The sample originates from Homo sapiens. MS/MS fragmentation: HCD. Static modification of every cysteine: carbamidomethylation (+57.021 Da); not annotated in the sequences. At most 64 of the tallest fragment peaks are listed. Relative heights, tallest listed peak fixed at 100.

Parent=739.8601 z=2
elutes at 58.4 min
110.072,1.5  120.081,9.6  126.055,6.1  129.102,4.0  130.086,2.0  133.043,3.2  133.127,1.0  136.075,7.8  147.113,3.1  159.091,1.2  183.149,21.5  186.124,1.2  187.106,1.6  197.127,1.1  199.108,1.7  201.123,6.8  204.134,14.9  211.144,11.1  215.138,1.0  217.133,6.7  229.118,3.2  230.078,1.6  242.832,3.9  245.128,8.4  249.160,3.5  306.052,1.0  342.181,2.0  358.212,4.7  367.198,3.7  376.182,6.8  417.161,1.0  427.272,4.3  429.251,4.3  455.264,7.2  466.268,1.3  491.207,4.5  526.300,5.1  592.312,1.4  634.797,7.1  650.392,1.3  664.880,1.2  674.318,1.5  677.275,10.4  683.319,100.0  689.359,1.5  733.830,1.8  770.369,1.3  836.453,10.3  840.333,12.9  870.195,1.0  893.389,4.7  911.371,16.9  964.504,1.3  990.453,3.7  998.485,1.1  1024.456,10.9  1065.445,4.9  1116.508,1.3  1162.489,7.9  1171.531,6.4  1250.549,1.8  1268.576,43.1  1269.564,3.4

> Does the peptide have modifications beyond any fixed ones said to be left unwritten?
No, none to report.

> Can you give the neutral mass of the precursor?
1477.706 Da; that is (m/z − 1.00728) times 2.

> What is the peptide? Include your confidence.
{"IPPFLAYGEDGDGK": "near certain"}

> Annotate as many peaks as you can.
immonium F 120.08, y1-H2O 129.10, y1-NH3 130.09, immonium Y 136.08, y1 147.11, a2 183.15, y2-H2O 186.12, y2-NH3 187.11, y2 204.13, b2 211.14, internal PF-CO 217.13, internal GDG 230.08, internal PF 245.13, internal PPF 342.18, internal PFL 358.21, y4 376.18, a4 427.27, internal PFLA 429.25, b4 455.26, y5 491.21, internal PPFLA 526.30, internal PFLAY 592.31, y12 2+ 634.80, y13-H2O 2+ 674.32, y7 677.28, y13 2+ 683.32, y8 840.33, y9 911.37, y10 1024.46, y11 1171.53, y12 1268.58

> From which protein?
Peptidyl-prolyl cis-trans isomerase FKBP9 (FKBP9, O95302), residues 223 to 236.

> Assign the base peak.
For m/z 683.319, the assignment is y13 2+: the last 13 residues (PPFLAYGEDGDGK), charge 2+.